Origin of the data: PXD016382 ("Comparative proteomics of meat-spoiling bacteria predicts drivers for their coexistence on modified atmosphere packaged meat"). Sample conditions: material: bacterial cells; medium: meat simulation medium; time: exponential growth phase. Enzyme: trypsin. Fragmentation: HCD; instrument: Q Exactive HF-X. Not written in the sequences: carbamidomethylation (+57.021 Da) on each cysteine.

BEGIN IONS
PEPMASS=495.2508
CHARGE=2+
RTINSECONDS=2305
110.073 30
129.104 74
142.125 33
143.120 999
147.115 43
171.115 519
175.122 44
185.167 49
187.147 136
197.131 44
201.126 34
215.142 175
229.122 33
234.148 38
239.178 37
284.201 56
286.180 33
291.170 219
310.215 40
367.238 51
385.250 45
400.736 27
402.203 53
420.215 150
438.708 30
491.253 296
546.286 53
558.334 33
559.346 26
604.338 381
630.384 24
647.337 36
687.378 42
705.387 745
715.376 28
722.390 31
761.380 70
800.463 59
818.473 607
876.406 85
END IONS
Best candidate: IDNTSHFR
Estimated confidence: 0.80
Observed mass: 988.487 Da
Interpreted peaks: 110.073 -> H immonium; 175.122 -> y1; 201.126 -> a2; 229.122 -> b2; 438.708 -> y7^2; 546.286 -> y4; 647.337 -> y5; 761.380 -> y6; 876.406 -> y7